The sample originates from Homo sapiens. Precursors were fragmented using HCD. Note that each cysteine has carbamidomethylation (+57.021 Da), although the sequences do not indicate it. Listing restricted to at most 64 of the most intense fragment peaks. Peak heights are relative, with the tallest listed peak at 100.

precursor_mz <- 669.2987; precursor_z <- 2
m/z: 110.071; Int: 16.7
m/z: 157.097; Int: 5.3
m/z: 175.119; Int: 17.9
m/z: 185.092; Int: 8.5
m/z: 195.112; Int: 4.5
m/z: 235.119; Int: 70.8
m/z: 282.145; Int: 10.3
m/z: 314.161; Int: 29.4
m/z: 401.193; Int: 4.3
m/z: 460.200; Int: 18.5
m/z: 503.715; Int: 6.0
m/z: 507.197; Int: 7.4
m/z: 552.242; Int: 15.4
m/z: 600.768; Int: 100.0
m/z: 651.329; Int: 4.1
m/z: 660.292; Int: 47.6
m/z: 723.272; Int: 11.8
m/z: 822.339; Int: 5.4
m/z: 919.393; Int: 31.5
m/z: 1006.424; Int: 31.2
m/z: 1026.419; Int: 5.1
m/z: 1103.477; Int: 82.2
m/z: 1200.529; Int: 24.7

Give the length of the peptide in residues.
12 residues.

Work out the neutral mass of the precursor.
1336.583 Da; that is (m/z − 1.00728) times 2.

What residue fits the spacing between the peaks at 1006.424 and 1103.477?
Observed 97.053, residue mass 97.053, matched to proline (P).

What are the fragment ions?
| m/z | ion |
|---|---|
| 600.768 | y11^2+ |
| 1103.477 | y10 |
| 235.119 | b2 |
| 660.292 | precursor-H2O^2+ |
| 919.393 | y8 |
| 1006.424 | y9 |
| 314.161 | b3-H2O |
| 1200.529 | y11 |
| 460.200 | y8^2+ |
| 175.119 | y1 |
| 110.071 | imm H |
| 552.242 | y10^2+ |
| 723.272 | y6 |
| 282.145 | internal PPS |
| 185.092 | internal PS |
| 507.197 | y4 |
| 503.715 | y9^2+ |
| 822.339 | y7 |
| 157.097 | internal PS-CO |
| 195.112 | internal PP |
| 401.193 | b4-H2O |

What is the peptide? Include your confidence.
1. HPPSPVSECGDR: 99%

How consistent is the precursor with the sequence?
Using the theoretical m/z of 669.2988, one obtains an error of -0.1 ppm.

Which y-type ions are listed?
y1, y4, y6, y7, y8, y9, y10 and y11.